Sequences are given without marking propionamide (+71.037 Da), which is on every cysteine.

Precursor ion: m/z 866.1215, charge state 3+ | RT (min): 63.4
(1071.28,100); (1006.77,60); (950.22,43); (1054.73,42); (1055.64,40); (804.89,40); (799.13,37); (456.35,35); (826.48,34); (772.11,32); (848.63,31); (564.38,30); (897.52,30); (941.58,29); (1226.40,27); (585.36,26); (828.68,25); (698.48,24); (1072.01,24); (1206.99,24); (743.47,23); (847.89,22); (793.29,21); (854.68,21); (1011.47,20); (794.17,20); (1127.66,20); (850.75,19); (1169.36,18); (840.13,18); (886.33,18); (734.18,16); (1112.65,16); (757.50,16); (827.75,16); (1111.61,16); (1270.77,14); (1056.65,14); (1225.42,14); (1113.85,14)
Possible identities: {"IAPMEHVYLGPEFTNAQIEPVLK": "near certain"}
Modified residues: none | Molecular formula: C120H186N28O34S | Observed mass: 2595.343 Da
Peak annotations: 456.35 y4+; 585.36 y5+; 698.48 y6+; 826.48 y7+; 897.52 y8+; 1011.47 y9+; 1112.65 y10+; 772.11 y14++; 1206.99 y21++; 804.89 y21+++; 1111.61 b10+; 793.29 b14++; 850.75 b15++; 886.33 b16++; 950.22 b17++; 1006.77 b18++; 1071.28 b19++; 1169.36 b21++; 828.68 y15++ or y22+++

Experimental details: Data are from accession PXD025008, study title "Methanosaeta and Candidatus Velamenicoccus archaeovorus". Experimental condition: run type: fraction series; organism: Methanosaeta and Candidatus Velamenicoccus archaeovorus (enrichment culture); material: cells; medium: methanogenic medium with limonene as carbon source; extract: 10 000 S pellet (10kS cells); fraction: gel slice 02. Proteolysis: trypsin. Data were collected with CID fragmentation on LTQ Orbitrap Velos. Fragment masses are of low resolution, good to about 0.5 m/z.